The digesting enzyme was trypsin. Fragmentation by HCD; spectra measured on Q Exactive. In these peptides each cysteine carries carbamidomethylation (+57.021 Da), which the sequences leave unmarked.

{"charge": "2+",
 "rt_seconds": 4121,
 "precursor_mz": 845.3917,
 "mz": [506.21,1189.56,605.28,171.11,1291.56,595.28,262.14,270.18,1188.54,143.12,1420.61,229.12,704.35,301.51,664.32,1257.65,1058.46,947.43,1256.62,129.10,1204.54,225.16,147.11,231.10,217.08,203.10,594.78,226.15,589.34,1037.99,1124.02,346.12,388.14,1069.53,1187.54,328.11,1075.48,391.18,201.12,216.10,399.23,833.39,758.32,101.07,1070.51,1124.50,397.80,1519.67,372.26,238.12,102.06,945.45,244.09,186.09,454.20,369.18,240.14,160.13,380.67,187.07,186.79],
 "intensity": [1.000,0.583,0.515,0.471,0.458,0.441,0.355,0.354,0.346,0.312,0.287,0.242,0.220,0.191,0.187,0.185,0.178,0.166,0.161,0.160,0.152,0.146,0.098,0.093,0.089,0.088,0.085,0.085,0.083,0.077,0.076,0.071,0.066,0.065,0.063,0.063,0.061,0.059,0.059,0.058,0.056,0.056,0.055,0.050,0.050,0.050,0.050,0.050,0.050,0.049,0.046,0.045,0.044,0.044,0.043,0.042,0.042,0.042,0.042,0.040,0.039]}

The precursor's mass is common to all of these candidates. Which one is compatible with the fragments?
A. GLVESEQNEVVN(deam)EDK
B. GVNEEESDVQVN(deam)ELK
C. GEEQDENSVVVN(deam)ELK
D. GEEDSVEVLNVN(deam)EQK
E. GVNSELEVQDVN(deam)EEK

GLVESEQNEVVN(deam)EDK (A).

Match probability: 0.99
What each peak is: immonium Q (101.07), immonium E (102.06), y1-H2O (129.10), a2 (143.12), y1 (147.11), b2 (171.11), int(VE-CO) (201.12), int(NE-CO) (216.10), int(ES) (217.08), int(VE) (229.12), int(NE) (244.09), y2 (262.14), b3 (270.18), int(ESE-H2O) (328.11), int(ESE) (346.12), y3 (391.18), b4 (399.23), y4 (506.21), y5 (605.28), y6 (704.35), y7 (833.39), y8 (947.43), y9-NH3 (1058.46), y9 (1075.48), y10 (1204.54), y11 (1291.56), y12 (1420.61), y13 (1519.67)